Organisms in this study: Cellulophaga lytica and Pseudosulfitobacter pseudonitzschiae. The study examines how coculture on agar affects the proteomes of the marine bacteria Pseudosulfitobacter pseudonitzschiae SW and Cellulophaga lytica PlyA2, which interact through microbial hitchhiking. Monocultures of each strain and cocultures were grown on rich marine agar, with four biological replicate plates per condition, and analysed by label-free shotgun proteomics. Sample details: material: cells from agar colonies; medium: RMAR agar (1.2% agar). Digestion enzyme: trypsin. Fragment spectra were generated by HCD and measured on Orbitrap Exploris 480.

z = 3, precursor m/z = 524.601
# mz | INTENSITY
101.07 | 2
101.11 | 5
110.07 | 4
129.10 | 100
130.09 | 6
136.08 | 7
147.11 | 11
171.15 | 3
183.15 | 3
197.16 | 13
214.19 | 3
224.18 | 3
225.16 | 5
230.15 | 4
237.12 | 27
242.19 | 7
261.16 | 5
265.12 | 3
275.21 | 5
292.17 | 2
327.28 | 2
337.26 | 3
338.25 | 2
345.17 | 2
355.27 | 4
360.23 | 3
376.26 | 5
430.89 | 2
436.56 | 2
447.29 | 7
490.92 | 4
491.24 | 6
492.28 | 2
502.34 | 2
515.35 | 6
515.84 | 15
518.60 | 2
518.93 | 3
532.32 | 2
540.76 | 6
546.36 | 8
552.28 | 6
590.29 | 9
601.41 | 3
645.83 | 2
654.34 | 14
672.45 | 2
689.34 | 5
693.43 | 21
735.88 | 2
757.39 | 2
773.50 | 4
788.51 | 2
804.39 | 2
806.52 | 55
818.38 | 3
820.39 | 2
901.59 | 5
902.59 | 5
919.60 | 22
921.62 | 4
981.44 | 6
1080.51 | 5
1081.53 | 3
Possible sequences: {"TYKVVYEHYQNK": "99%"}
Modifications: none; Formula: C73H106N18O21; Calculated mass: 1570.7780 Da; Bond coverage: 10 of 11; Protein: Protein translocase subunit SecA (secA, F0RFD6); Location: 882-893; Precursor neutral mass: 1570.781 Da
Identified fragments: {"y(1)": 147.11, "y(2)": 261.16, "y(4)": 552.28, "y(5)": 689.34, "y(5)++": 345.17, "y(6)": 818.38, "y(7)": 981.44, "y(8)": 1080.51, "y(8)++": 540.76, "y(9)++": 590.29, "y(10)++": 654.34, "y(10)+++": 436.56, "y(11)++": 735.88, "y(11)+++": 490.92, "b(2)": 265.12, "b(4)": 492.28, "y(1)-H2O": 129.10, "y(1)-NH3": 130.09, "y(10)-NH3++": 645.83, "a(2)": 237.12, "precursor-H2O+++": 518.60, "precursor-NH3+++": 518.93, "Imm-Q": 101.07, "Imm-K": 101.11, "Imm-H": 110.07, "Imm-Y": 136.08}
Likely co-fragmented peptide: KILFVATKK, 2+, precursor 524.35. Ions: b(2) 242.19, y(2) 275.21, b(3) 355.27, y(3) 376.26, y(4) 447.29, y(5) 546.36, b(5) 601.41, b(6) 672.45, y(6) 693.43, b(7) 773.50, y(7) 806.52, b(8) 901.59, y(8) 919.60